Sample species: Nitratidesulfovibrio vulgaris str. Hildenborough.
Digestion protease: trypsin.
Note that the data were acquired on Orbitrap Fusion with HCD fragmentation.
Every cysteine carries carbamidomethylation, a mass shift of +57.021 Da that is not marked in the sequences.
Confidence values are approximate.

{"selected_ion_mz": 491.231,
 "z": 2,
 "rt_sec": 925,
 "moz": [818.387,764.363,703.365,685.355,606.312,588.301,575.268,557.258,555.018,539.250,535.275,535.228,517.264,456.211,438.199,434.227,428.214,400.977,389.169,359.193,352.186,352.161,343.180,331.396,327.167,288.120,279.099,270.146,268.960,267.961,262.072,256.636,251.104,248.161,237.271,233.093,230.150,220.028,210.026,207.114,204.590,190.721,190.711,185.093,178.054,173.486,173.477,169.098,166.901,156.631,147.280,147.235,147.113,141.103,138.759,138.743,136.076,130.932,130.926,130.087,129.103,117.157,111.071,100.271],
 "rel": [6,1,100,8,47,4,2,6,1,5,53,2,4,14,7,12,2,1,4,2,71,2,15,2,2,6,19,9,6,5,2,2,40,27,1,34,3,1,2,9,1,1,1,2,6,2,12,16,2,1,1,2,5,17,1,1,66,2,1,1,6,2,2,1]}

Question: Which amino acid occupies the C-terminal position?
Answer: K, lysine.

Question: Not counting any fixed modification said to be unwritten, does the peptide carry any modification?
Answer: No.

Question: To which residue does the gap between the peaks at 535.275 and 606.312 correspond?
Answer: Spacing 71.037 -> alanine (A), residue mass 71.037.

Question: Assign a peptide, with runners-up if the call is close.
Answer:
- YDPATGETK (prob. 0.99)

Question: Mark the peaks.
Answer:
mz,ion
147.11,y1
248.16,y2
434.23,y4
535.28,y5
606.31,y6
703.37,y7
352.19,y7^2
818.39,y8
279.10,b2
129.10,y1-H2O
130.09,y1-NH3
230.15,y2-H2O
359.19,y3-H2O
517.26,y5-H2O
588.30,y6-H2O
685.36,y7-H2O
343.18,y7-H2O^2
251.10,a2
141.10,int PA-CO
169.10,int PA
270.15,int PAT
288.12,int TGE
327.17,int PATG
389.17,int TGET
456.21,int PATGE
557.26,int PATGET
136.08,Y immonium

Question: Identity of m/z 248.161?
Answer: m/z 248.161: y2, the last 2 residues (TK), charge 1+.

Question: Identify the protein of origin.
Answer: Adenylyl-sulphate reductase, alpha subunit (aprA, Q72DT2), residues 644 to 652.

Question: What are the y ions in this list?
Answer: y1, y2, y4, y5, y6, y7 and y8.